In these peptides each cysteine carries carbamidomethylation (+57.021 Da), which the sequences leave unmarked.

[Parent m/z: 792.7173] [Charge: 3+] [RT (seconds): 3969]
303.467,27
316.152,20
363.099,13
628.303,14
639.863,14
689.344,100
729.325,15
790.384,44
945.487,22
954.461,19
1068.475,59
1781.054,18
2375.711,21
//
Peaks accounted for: 689.344 = y7; 790.384 = y8; 1068.475 = y10; 316.152 = b3; 945.487 = b9
Best candidate: IDSAEKTTVYTVDYTPTTGGEK
P(correct): 0.60

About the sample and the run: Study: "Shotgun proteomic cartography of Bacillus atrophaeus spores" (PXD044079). The biological material was derived from Bacillus atrophaeus ATCC 9372. Conditions of this sample: strain: ATCC 9372; material: spores; extract: SDS-PAGE single band, trypsin digest. enzyme=trypsin. Instrument used: Q Exactive HF.